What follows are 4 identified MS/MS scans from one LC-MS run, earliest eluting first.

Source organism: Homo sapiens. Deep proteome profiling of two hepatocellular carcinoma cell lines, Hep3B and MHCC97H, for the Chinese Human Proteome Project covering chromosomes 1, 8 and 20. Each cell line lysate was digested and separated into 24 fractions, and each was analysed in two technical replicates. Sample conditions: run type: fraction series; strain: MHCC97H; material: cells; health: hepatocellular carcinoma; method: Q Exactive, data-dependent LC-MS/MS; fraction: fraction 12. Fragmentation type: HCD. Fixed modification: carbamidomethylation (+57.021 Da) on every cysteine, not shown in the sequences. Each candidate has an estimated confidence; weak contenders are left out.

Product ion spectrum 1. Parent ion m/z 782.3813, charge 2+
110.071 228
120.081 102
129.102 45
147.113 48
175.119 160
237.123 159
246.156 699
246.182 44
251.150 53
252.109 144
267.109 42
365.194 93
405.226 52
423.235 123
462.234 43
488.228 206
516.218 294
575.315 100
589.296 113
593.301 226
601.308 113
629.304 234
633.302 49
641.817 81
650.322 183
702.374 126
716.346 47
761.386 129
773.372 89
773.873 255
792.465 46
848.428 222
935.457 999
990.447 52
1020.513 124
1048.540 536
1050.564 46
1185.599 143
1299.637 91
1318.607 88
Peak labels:
110.071: imm H
175.119: y(1)+
237.123: a(2)+
246.156: y(2)+
251.150: int(HL)
252.109: int(NH)
365.194: int(NHL)
462.234: y(4)+
488.228: a(4)+
516.218: b(4)+
575.315: y(5)+
593.301: y(10)++
601.308: a(5)+
629.304: b(5)+
641.817: y(11)-NH3++
650.322: y(11)++
716.346: b(6)+
761.386: y(6)+
773.372: prec-H2O++
773.873: prec-NH3++
848.428: y(7)+
935.457: y(8)+
1048.540: y(9)+
1185.599: y(10)+
1299.637: y(11)+
1318.607: b(11)+
Potential peptides: {"TYNHLSSWLTDAR": "99%"}
Species: Homo sapiens

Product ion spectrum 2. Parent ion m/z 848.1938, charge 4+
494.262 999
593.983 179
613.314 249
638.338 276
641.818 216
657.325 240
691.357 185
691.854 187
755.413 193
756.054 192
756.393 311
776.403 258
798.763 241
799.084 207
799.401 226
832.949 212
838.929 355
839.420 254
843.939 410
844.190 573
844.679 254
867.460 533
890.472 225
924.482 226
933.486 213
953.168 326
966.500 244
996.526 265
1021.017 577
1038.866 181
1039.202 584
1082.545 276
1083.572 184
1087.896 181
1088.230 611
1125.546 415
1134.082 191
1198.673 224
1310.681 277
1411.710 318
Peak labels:
494.262: y(4)+
613.314: b(10)++
641.818: b(11)++
657.325: y(5)+
691.357: b(12)++
691.854: b(12)++ M+1
776.403: b(14)++
798.763: b(22)+++
832.949: b(15)++
843.939: prec-NH3++++
844.190: prec-NH3++++ M+1
867.460: y(7)+
924.482: b(17)-H2O++
933.486: b(17)++
996.526: y(18)-NH3++
1038.866: y(28)+++
1039.202: y(28)+++ M+1
1087.896: y(29)+++
1088.230: y(29)+++ M+1
1125.546: y(9)+
1310.681: y(11)+
1411.710: y(12)+
Potential peptides: {"KFEEPRPGFHGVLGINSITGKEEPLYPSYK": "99%"}
Species: Homo sapiens

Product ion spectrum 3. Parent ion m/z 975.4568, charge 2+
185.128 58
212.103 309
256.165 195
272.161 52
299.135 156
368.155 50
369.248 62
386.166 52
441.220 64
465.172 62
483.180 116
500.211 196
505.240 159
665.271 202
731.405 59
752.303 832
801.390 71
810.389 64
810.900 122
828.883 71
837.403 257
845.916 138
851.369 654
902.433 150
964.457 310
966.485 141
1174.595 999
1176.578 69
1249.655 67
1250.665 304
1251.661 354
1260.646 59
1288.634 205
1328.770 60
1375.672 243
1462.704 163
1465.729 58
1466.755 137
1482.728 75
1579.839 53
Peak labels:
212.103: int(PN)
299.135: int(SPN)
386.166: int(SPNS)
500.211: int(PNSSN)
505.240: y(4)+
665.271: y(5)+
752.303: y(6)+
828.883: y(15)-NH3++
837.403: y(15)++
851.369: y(7)+
964.457: y(8)+
1174.595: y(10)+
1288.634: y(11)+
1375.672: y(12)+
1462.704: y(13)+
Potential peptides: {"[Acetyl]-FSPNSSNPIIVSCGWDK": "99%"}
Species: Homo sapiens

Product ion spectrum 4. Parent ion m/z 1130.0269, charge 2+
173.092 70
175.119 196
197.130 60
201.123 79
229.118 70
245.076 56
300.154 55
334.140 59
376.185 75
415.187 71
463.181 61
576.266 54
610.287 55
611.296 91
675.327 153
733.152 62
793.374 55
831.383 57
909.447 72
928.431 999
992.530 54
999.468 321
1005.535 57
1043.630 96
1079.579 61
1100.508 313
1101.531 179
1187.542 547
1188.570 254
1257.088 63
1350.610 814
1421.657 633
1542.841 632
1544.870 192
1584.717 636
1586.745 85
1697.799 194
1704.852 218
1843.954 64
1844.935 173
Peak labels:
173.092: int(TA)
175.119: y(1)+
201.123: a(2)+
229.118: b(2)+
300.154: b(3)+
334.140: int(ADF)
376.185: int(DFL)
415.187: b(4)+
463.181: int(EADF)
611.296: y(4)+
675.327: b(6)+
831.383: y(6)+
909.447: b(8)+
928.431: y(7)+
999.468: y(8)+
1100.508: y(9)+
1187.542: y(10)+
1350.610: y(11)+
1421.657: y(12)+
1584.717: y(13)+
1697.799: y(14)+
Potential peptides: {"VEADFLYAYSTAPGYYSWR": "99%"}
Species: Homo sapiens